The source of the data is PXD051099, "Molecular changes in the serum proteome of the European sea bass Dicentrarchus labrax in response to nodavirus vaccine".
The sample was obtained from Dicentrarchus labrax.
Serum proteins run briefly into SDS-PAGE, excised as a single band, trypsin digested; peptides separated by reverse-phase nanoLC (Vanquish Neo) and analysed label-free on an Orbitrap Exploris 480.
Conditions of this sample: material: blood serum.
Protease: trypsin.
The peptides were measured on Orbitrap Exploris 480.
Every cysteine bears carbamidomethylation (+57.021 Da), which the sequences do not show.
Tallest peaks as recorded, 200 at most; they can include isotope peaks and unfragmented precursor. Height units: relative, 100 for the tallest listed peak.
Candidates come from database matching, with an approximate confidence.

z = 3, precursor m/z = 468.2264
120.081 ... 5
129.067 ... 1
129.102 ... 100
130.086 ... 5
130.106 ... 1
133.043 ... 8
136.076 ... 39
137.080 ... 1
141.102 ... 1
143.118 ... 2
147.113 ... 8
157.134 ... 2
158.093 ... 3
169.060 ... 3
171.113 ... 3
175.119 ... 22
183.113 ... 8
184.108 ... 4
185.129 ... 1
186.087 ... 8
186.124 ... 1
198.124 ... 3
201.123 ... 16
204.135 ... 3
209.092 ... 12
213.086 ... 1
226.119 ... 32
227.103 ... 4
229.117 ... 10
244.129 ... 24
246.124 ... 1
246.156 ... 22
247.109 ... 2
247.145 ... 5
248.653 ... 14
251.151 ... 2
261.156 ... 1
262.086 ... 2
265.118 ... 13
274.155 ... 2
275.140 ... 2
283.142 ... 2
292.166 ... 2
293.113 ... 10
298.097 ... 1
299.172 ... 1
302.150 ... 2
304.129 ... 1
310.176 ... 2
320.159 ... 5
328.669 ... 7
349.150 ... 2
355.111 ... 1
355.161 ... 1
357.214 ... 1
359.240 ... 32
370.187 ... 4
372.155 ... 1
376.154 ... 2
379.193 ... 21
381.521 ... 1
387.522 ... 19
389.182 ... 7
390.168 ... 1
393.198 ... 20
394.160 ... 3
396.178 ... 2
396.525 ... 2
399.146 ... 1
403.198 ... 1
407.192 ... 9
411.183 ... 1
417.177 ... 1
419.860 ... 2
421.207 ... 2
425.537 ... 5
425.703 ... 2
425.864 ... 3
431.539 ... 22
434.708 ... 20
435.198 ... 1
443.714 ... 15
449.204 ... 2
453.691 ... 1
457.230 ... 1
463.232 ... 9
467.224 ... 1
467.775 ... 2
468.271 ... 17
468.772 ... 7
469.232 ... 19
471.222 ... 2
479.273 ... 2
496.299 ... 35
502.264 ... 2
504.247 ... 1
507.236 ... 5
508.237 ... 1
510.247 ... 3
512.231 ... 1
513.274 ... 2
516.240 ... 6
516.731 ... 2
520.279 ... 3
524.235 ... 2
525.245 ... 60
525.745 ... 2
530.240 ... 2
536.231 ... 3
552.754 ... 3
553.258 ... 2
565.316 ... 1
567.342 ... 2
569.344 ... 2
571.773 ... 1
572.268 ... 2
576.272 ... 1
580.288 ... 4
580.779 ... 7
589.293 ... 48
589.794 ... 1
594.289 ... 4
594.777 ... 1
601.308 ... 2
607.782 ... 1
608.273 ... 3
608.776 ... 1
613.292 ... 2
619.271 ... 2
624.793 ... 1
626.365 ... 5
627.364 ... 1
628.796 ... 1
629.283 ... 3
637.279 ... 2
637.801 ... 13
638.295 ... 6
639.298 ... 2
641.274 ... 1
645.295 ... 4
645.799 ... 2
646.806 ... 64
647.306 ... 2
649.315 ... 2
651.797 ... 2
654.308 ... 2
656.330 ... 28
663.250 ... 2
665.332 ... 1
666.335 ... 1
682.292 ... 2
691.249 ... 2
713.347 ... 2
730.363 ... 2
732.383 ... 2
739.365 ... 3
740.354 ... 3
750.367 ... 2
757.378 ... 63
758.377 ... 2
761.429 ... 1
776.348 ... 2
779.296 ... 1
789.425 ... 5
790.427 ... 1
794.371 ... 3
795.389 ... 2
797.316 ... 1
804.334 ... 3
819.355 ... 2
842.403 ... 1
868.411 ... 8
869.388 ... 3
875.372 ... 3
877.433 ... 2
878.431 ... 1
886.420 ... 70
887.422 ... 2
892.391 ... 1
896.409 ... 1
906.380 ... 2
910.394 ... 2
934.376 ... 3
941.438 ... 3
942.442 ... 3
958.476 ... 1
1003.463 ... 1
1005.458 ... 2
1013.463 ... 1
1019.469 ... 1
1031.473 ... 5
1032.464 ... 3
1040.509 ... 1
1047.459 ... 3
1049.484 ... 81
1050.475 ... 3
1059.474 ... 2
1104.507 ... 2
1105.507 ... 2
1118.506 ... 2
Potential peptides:
1) LGQYFEEM[Oxidation]KNK (good)
Mods: oxidation on M8
Explained intensity: 16%
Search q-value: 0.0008
Protein: Type-4 ice-structuring protein LS-12 (LOC127357679, A0A8P4G8J9)
Order not fixed by the main ion series: E7-K9
Fragment assignments: 129.10: y1-H2O; 136.08: immonium Y; 244.13: y2-NH3; 147.11: y1; 130.09: y1-NH3; 120.08: immonium F; 645.30: y10^2; 941.44: y7; 794.37: y6; 171.11: b2; 608.27: y9-NH3^2; 942.44: y7 M+1; 552.75: y8^2; 645.80: y10^2 M+1; 143.12: a2; 553.26: y8^2 M+1; 1104.51: y8; 613.29: y10-CH4SO^2; 1105.51: y8 M+1; 471.22: y7^2; 1040.51: y8-CH4SO; 137.08: immonium Y M+1; 261.16: y2; 665.33: y5; 299.17: b3; 130.11: y1-H2O M+1; 607.78: y9-H2O^2; 666.34: y5 M+1; 608.78: y9-NH3^2 M+1